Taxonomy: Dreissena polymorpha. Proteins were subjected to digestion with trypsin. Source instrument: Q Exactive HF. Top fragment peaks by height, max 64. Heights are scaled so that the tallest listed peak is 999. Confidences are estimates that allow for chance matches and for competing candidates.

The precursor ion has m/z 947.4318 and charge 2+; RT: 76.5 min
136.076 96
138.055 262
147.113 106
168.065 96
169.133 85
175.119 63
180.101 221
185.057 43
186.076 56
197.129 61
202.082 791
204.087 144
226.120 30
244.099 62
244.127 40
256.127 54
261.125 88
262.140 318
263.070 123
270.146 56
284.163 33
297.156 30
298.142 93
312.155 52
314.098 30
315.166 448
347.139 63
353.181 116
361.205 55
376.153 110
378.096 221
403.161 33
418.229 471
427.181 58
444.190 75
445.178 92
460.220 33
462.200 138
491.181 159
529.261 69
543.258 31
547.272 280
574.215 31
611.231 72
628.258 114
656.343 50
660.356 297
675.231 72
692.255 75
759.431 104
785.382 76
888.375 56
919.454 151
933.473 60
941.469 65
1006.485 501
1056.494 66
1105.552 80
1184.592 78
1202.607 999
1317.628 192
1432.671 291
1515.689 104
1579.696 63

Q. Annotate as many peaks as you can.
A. y1+ +K 147.113; y2+ +D 262.140; y3+ +V 361.205; y4+ +G 418.229; y5+ +E 547.272; y6+ +L 660.356; y8+ +C(+57.02)V 919.454; y9+ +S 1006.485; y10+ +V 1105.552; y11+ +P 1202.607; y12+ +D 1317.628; y13+ +D 1432.671; y14+ +M(+15.99) 1579.696; b2+ +SN 202.082; b3+ +L 315.166; b4+ +M(+15.99) 462.200; b6+ +DD 692.255; b8+ +PV 888.375; y2-H2O+ 244.127; y5-H2O+ 529.261; y11-H2O+ 1184.592; y14-CH4SO+ 1515.689; b2-NH3+ 185.057; b3-H2O+ 297.156; b3-NH3+ 298.142; b4-H2O+ 444.190; b4-NH3+ 445.178; b6-CH4SO+ 628.258; b6-NH3+ 675.231; internal-PV-CO 169.133; internal-PV 197.129; internal-LM(+15.99) 261.125; internal-M(+15.99)D 263.070; internal-PVS 284.163; internal-DPV 312.155; internal-VSC(+57.02) 347.139; internal-LM(+15.99)D 376.153; internal-M(+15.99)DD 378.096; internal-DDPV 427.181; internal-SC(+57.02)VL 460.220; internal-LM(+15.99)DD 491.181; internal-PVSC(+57.02)V 543.258; internal-PVSC(+57.02)VL 656.343

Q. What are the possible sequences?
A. SNLM(+15.99)DDPVSC(+57.02)VLEGVDK (confident, 99%)

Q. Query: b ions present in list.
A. b2, b3, b4, b6 and b8.

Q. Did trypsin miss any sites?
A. The peptide contains none.

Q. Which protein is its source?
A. Complement component C3 (DPMN_128616, A0A9D4H4B5), residues 995 to 1011.